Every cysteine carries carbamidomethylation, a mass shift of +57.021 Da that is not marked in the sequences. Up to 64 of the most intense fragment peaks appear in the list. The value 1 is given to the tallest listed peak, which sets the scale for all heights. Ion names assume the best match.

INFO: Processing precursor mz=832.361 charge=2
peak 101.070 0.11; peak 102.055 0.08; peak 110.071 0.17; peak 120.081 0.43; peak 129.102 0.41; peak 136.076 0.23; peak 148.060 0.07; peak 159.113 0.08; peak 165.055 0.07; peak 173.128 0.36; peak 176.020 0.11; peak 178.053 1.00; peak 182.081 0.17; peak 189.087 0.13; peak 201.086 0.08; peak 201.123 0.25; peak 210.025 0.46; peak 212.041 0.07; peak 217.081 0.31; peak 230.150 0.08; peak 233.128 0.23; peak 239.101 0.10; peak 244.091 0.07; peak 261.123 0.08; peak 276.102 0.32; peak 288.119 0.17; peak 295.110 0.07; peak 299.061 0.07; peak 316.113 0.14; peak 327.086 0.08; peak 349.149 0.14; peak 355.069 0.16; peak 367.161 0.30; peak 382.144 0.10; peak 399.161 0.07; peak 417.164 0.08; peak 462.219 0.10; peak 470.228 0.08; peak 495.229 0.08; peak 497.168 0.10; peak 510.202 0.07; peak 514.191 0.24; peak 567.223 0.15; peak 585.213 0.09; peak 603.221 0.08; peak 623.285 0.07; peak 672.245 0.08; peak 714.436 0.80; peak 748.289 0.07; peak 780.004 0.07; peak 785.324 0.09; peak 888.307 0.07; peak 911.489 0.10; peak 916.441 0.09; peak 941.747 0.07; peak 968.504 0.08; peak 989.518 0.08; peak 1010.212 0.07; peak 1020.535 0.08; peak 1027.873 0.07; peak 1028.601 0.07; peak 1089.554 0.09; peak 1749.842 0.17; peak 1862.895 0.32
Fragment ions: 182.081: y1 +Y; 239.101: y2 +G; 367.161: y3 +Q; 514.191: y4 +M[Oxidation]; 748.289: y6 +SF; 217.081: b2 +SE; 288.119: b3 +A; 417.164: b4 +E; 603.221: b6 +DA; 916.441: b9 +SLL; 349.149: y3-H2O; 497.168: y4-NH3; 585.213: b6-H2O; 672.245: b7-H2O; 785.324: b8-H2O; 189.087: a2; 316.113: AED internal; 382.144: SFM[Oxidation] internal; 495.229: LSFM[Oxidation] internal; 510.202: SFM[Oxidation]Q internal; 101.070: Q immonium; 102.055: E immonium; 120.081: F immonium; 136.076: Y immonium
Top hit: SEAEDASLLSFM[Oxidation]QGY, secure, 99%
Formula: C71H106N16O28S
Theoretical neutral mass: 1662.7083 Da
Share of listed intensity explained: 33%
Bond coverage: 9 of 14
Precursor neutral mass: 1662.707 Da
Order taken from the database: S1-E2, D5-A6, S7-L9, S10-F11

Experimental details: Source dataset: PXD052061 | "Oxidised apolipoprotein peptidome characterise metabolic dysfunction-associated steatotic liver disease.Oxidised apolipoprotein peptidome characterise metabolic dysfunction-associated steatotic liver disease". Species of origin: Homo sapiens. Experimental condition: material: serum. Peptides analyzed as is, no protease digest. Spectra were acquired on Q Exactive.